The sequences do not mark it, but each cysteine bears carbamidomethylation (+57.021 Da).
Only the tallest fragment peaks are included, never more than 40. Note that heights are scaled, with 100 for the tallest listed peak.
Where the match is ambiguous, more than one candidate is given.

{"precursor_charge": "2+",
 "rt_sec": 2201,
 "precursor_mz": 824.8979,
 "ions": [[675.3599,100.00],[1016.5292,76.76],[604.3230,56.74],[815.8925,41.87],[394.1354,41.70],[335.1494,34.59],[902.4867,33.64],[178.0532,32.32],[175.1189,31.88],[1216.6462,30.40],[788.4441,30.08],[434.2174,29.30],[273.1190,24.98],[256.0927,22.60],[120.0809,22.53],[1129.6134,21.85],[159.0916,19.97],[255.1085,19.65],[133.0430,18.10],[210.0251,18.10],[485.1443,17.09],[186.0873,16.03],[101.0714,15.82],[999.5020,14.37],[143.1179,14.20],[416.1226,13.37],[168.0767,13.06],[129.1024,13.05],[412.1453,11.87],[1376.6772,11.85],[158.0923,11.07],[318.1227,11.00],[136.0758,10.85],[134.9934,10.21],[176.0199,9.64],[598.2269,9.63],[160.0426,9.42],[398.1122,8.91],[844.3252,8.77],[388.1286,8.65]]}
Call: QGSCSINNIAGLVCR (99%)
Intensity explained: 73% | Cleavages seen: 12 of 14 | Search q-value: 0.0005
Fragment ions: a1 at 101.0714, Imm-C(cam) at 133.0430, a2 at 158.0923, b2-18 at 168.0767, y1 at 175.1189, b2 at 186.0873, b3-18 at 255.1085, b3-17 at 256.0927, b3 at 273.1190, y2-17 at 318.1227, y2 at 335.1494, b4-17 at 416.1226, y3 at 434.2174, y5 at 604.3230, y6 at 675.3599, y7 at 788.4441, parent-18(2+) at 815.8925, b8-17 at 844.3252, y8 at 902.4867, y9-17 at 999.5020, y9 at 1016.5292, y10 at 1129.6134, y11 at 1216.6462, y12 at 1376.6772

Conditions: Organism: Macrostomum lignano. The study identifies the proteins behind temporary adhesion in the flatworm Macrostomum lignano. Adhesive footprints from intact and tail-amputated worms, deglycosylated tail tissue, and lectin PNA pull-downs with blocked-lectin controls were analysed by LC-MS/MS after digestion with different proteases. The sample: strain: DV1; material: adhesive footprints. Digestion of the proteins employed trypsin. Instrument used: Q Exactive. Fragmentation used: HCD.